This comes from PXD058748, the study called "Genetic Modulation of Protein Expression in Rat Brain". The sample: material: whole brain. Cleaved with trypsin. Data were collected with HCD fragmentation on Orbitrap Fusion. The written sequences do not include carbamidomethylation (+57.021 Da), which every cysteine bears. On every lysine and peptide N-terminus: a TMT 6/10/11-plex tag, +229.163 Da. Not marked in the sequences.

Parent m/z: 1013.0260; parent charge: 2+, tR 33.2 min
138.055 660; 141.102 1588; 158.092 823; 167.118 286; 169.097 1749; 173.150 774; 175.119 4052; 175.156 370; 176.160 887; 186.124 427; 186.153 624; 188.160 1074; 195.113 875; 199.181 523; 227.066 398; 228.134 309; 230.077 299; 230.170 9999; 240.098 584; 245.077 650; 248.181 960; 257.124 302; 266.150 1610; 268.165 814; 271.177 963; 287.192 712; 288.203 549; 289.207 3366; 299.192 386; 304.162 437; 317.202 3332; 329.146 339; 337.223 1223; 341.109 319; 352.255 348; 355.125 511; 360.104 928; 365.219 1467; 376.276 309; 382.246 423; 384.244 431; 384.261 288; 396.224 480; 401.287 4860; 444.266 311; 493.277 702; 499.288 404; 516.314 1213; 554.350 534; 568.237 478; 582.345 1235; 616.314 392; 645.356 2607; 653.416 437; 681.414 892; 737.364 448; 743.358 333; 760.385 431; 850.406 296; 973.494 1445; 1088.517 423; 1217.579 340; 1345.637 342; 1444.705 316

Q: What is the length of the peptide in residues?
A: 16 residues in total.

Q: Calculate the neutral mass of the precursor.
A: 2024.037 Da, calculated as (m/z − 1.00728) × 2.

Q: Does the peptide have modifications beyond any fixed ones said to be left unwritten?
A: No, nothing to report.

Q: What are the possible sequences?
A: SPPAVQQDNVDEDLIR - very strong

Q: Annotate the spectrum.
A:
230.170 → intact tag
401.287 → y3+
175.119 → y1+
289.207 → a1+
317.202 → b1+
645.356 → y5+
169.097 → internal PA
266.150 → internal PPA
141.102 → internal PA-CO
365.219 → internal PPAV
973.494 → y8+
582.345 → b4+
516.314 → y4+
271.177 → y2-NH3+
360.104 → internal DED
681.414 → b5+
195.113 → internal PP
158.092 → y1-NH3+
268.165 → internal PAV
493.277 → internal PPAVQ
245.077 → internal DE
288.203 → y2+
554.350 → a4+
396.224 → internal PAVQ
653.416 → a5+
760.385 → y6+
1088.517 → y9+
499.288 → y4-NH3+
227.066 → internal DE-H2O
329.146 → internal DNV
743.358 → y6-NH3+
228.134 → internal VQ
257.124 → internal QQ
230.077 → internal DN
384.261 → y3-NH3+
167.118 → internal PP-CO